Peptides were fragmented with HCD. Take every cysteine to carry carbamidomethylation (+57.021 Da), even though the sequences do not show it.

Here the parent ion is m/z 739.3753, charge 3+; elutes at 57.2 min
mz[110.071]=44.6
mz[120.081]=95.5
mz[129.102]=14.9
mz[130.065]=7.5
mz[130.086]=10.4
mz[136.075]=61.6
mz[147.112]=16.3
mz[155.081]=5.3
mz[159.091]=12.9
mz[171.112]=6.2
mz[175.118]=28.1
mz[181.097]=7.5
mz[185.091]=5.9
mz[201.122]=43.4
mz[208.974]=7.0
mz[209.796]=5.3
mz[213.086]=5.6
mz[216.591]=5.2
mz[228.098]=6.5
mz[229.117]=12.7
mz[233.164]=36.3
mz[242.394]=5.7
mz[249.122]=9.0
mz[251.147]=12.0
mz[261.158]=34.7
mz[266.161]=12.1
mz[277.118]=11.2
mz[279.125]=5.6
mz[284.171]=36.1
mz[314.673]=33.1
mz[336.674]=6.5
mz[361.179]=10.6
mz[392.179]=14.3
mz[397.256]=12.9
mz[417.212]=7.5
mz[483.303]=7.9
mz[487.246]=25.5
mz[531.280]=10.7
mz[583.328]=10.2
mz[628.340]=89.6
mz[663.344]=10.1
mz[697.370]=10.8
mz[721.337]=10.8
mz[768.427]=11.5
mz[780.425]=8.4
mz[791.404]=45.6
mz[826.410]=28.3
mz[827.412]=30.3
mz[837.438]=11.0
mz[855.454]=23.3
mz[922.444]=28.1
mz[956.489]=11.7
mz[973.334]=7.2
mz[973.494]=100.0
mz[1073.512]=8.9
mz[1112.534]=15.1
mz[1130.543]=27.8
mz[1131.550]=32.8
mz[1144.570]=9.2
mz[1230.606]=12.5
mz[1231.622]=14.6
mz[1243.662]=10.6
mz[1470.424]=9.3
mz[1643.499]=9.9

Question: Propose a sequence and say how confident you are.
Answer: FIIHGWTMSGIFENWLHK
Confidence: 0.99

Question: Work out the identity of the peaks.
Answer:
110.07 imm(H)
120.08 imm(F)
129.10 y_1-H2O
130.09 y_1-NH3
147.11 y_1
159.09 imm(W)
171.11 GI internal
233.16 a_2
249.12 FE-CO internal
251.15 IH internal
261.16 b_2
266.16 y_2-H2O
277.12 FE internal
284.17 y_2
397.26 y_3
487.25 y_7++
583.33 y_4
697.37 y_5
826.41 y_6
837.44 b_7-H2O
855.45 b_7
973.49 y_7
1073.51 b_9
1112.53 b_10-H2O
1130.54 b_10
1131.55 b_10 13C
1230.61 y_10

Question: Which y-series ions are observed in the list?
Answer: y1, y2, y3, y4, y5, y6, y7 and y10.

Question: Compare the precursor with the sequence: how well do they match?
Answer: Compared with the calculated m/z (739.3752), the error amounts to +0.2 ppm.

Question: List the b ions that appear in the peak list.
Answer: b2, b7, b9 and b10.

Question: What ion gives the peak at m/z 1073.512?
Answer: The signal at m/z 1073.512 corresponds to b_9, namely the first 9 residues (FIIHGWTMS), charge 1+.